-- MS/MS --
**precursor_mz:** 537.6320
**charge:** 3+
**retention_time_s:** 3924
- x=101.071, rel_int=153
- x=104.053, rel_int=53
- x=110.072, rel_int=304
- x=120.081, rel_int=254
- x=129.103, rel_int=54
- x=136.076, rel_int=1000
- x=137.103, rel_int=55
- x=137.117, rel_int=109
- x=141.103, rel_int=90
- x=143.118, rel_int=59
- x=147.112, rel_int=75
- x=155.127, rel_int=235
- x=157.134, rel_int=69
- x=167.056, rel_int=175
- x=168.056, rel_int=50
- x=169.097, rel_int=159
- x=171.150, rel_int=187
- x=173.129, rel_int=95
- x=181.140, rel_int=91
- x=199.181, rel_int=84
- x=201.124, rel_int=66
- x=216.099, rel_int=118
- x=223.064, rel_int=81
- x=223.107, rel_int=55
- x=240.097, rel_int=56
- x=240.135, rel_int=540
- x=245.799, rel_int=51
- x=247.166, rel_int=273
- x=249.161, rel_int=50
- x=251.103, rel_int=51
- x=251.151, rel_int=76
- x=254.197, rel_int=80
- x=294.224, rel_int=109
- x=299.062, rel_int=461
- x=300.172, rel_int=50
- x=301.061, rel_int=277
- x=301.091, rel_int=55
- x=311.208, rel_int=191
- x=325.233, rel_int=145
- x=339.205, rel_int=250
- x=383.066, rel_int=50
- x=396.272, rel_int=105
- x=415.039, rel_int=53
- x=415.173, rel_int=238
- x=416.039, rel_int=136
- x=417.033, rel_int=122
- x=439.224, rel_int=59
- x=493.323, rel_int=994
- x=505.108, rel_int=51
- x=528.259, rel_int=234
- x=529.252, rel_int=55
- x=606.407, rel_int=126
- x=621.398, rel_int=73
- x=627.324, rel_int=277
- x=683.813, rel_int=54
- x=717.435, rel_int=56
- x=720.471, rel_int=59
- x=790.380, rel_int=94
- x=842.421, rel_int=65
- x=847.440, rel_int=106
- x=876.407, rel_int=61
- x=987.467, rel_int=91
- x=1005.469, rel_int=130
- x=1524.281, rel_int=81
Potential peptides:
1) YNHLVYSQIPAAVK(+8): 99%
Formula: C69[13C]6H115N17[15N]2O20
Calculated mass: 1609.8708 Da
Precursor error: +2.1 ppm
Intensity explained: 61%
Cleavages seen: 10 of 13
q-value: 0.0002
Protein match: E3 ubiquitin-protein ligase UBR5 (UBR5, O95071)
Protein positions: 1805-1818
Species: Homo sapiens
Observed mass: 1609.874 Da
Matched peaks:
101.071: imm Q
110.072: imm H
136.076: imm Y
137.117: y1-H2O+
141.103: int PA-CO
155.127: y1+
169.097: int PA
216.099: int SQ
223.107: int YS-CO
240.135: int PAA
247.166: y5++
251.103: int YS
251.151: int HL
254.197: y2+
325.233: y3+
339.205: int QIP
396.272: y4+
415.173: b3+
493.323: y5+
528.259: b4+
606.407: y6+
627.324: b5+
717.435: y7-NH3+
790.380: b6+
987.467: b8-H2O+
1005.469: b8+

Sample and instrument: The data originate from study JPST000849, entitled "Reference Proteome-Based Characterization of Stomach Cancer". The sample was obtained from Homo sapiens. Quantitative proteomic characterization of stomach (gastric) cancer cell lines using a SILAC-labelled reference proteome as an internal standard. Several gastric cancer cell lines (SNU-1, SNU-5, SNU-16, MKN-45, MKN-74) were analysed with replicates and peptide fractionation. Peptides were produced with trypsin as the protease. Which instrument and fragmentation? Q Exactive and HCD.